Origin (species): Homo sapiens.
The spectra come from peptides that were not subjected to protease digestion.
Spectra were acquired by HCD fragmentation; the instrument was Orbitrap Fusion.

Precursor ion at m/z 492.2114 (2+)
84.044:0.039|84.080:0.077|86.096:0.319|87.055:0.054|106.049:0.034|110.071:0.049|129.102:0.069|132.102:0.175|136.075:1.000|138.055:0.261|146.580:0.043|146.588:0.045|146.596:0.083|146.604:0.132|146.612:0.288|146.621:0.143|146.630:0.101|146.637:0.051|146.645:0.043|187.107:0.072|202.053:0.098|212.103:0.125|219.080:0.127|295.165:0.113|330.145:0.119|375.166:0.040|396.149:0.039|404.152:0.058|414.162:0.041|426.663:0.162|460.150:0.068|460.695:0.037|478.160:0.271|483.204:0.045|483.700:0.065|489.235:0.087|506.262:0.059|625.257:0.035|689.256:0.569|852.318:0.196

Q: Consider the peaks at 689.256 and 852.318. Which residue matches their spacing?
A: The gap comes to 163.062. The residue that fits is tyrosine (Y), residue mass 163.063.

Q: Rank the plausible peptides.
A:
#1 AM[Oxidation]SGDPNYL (confidence 99%)

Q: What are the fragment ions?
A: immonium L/I 86.096, immonium N 87.055, y(1) 132.102, immonium Y 136.075, int(PN) 212.103, b(2) 219.080, y(2) 295.165, int(PNY) 375.166, b(5)-CH4SO 414.162, b(5)-H2O 460.150, b(5) 478.160, precursor-H2O 2+ 483.204, precursor-NH3 2+ 483.700, y(4)-NH3 489.235, y(4) 506.262, b(7)-CH4SO 625.257, b(7) 689.256, b(8) 852.318

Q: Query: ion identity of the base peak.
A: Ion immonium Y is the peak at m/z 136.075: the immonium ion of tyrosine.

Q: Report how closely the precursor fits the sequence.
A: Calc. m/z 492.2106, error +1.7 ppm.

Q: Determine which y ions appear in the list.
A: y1, y2 and y4.

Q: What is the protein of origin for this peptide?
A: Serine/threonine-protein phosphatase 2A 65 kDa regulatory subunit A alpha isoform (PPP2R1A, P30153), residues 488 to 496.